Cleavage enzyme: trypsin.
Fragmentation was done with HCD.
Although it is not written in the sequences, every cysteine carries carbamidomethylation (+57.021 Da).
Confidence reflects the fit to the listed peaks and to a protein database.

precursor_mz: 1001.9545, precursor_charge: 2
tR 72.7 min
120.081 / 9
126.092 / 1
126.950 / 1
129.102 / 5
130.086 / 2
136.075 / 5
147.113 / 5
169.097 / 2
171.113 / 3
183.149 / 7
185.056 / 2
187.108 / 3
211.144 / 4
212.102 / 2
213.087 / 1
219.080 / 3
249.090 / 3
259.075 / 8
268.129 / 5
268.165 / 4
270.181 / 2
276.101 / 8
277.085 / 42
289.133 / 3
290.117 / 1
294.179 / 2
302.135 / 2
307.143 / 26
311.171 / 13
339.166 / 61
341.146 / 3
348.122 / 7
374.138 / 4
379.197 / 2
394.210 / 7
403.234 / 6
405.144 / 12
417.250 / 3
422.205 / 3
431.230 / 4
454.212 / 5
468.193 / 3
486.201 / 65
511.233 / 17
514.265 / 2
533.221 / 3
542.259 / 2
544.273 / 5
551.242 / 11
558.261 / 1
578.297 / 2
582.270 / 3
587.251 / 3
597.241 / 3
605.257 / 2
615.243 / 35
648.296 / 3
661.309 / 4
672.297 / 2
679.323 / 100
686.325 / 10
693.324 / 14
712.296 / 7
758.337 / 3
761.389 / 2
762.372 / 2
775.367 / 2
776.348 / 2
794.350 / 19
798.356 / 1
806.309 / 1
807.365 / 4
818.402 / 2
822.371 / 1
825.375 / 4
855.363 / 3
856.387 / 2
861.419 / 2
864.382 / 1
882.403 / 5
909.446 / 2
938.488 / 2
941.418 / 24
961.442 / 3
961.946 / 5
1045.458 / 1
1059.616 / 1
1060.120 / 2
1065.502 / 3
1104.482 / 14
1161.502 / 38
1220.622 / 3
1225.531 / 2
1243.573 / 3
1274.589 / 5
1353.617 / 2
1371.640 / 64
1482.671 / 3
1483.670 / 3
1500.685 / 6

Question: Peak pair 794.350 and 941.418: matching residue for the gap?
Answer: A difference of 147.068 is observed; it matches phenylalanine (F), residue mass 147.068.

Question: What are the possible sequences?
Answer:
1. QVGAM[Oxidation]EPLGYFDPAGFCK, probability 99%

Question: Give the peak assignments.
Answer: 147.113 is y1 +K | 307.143 is y2 +C | 454.212 is y3 +F | 511.233 is y4 +G | 582.270 is y5 +A | 679.323 is y6 +P | 794.350 is y7 +D | 941.418 is y8 +F | 1104.482 is y9 +Y | 1161.502 is y10 +G | 1274.589 is y11 +L | 1371.640 is y12 +P | 686.325 is y12^2+ | 1500.685 is y13 +E | 129.102 is y1-18 | 130.086 is y1-17 | 289.133 is y2-18 | 290.117 is y2-17 | 1353.617 is y12-18 | 1482.671 is y13-18 | 268.129 is b3-17 | 339.166 is b4-17 | 486.201 is b5-17 | 615.243 is b6-17 | 712.296 is b7-17 | 825.375 is b8-17 | 882.403 is b9-17 | 1045.458 is b10-17 | 169.097 is int. PA | 171.113 is int. LG | 183.149 is int. PL-28 | 211.144 is int. PL | 213.087 is int. DP | 219.080 is int. AM[Oxidation] | 249.090 is int. M[Oxidation]E-28 | 259.075 is int. M[Oxidation]E-18 | 268.165 is int. PLG | 276.101 is int. GAM[Oxidation] | 277.085 is int. M[Oxidation]E | 341.146 is int. DPAG | 348.122 is int. AM[Oxidation]E | 374.138 is int. M[Oxidation]EP | 405.144 is int. GAM[Oxidation]E | 431.230 is int. PLGY | 533.221 is int. PAGFC | 578.297 is int. PLGYF | 693.324 is int. PLGYFD | 120.081 is immonium F | 136.075 is immonium Y | 1483.670 is y13-18 13C

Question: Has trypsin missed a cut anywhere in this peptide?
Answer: The peptide contains none.

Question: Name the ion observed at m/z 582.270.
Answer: It is y5 at m/z 582.270: the last 5 residues (AGFCK), charge 1+.